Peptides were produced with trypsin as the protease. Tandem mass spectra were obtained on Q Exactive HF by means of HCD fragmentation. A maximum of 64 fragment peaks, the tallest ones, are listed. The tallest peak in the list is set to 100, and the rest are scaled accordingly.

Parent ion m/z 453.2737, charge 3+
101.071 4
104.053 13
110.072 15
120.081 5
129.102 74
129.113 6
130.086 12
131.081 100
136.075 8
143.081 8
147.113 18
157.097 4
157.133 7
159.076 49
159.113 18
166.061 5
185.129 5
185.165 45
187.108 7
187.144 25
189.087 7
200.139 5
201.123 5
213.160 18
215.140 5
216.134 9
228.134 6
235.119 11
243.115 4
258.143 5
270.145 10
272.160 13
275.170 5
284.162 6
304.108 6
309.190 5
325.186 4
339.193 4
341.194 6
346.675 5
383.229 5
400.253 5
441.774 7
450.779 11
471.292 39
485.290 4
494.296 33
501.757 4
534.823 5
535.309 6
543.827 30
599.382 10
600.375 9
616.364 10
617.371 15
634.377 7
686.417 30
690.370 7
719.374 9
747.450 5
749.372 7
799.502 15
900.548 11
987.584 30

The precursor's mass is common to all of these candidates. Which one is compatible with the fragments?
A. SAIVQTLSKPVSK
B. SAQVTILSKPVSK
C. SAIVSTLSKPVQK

(C)
Tally of matched b and y ions: 7 for A, 3 for B and 15 for C.

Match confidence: 99%
Fragment assignments:
- 147.113: y1
- 275.170: y2
- 471.292: y4
- 599.382: y5
- 686.417: y6
- 799.502: y7
- 400.253: y7++
- 900.548: y8
- 450.779: y8++
- 987.584: y9
- 494.296: y9++
- 543.827: y10++
- 600.375: y11++
- 159.076: b2
- 272.160: b3
- 129.102: y1-H2O
- 130.086: y1-NH3
- 258.143: y2-NH3
- 441.774: y8-H2O++
- 485.290: y9-H2O++
- 534.823: y10-H2O++
- 535.309: y10-NH3++
- 131.081: a2
- 157.133: int AI-CO
- 159.113: int VS-CO
- 185.129: int AI
- 185.165: int IV-CO
- 187.108: int VS
- 187.144: int TL-CO
- 189.087: int ST
- 200.139: int VQ-CO
- 201.123: int LS
- 213.160: int IV
- 215.140: int TL
- 216.134: int SK
- 228.134: int VQ
- 325.186: int PVQ
- 101.071: immonium Q